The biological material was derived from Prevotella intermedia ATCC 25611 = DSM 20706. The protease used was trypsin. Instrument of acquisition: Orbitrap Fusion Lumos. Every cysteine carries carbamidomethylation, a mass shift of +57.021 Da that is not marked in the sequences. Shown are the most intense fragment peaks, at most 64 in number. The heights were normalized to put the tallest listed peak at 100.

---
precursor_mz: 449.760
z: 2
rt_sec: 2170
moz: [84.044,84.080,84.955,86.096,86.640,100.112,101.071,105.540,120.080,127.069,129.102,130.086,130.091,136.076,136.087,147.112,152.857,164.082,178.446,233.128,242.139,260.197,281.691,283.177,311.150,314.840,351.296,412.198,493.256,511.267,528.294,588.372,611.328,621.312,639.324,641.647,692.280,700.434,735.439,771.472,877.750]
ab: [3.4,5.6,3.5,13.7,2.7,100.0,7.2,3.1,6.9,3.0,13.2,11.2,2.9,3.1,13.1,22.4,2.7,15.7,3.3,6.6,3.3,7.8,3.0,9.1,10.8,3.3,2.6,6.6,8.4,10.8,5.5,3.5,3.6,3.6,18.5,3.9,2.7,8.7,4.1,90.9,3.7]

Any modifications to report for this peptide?
Yes (an acetaldehyde adduct on the N-terminus).

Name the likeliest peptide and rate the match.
{"(+26.02)-HFTVQLK": "85%"}

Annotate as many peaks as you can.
{"84.04": "immonium Q-NH3", "84.08": "immonium K-NH3", "86.10": "immonium L/I", "101.07": "immonium Q", "120.08": "immonium F", "129.10": "y1-H2O", "130.09": "y1-NH3", "136.09": "a1", "147.11": "y1", "164.08": "b1", "260.20": "y2", "311.15": "b2", "412.20": "b3", "493.26": "b4-H2O", "511.27": "b4", "588.37": "y5", "611.33": "a5", "621.31": "b5-H2O", "639.32": "b5", "735.44": "y6"}

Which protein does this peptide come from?
Tryptophanase (tnaA, E9RK37), residues 449 to 455; number of other genes with the same peptide: 2.

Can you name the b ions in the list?
b1, b2, b3, b4 and b5.

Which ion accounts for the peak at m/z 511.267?
The identity of the m/z 511.267 peak is b4: the first 4 residues (HFTV), charge 1+.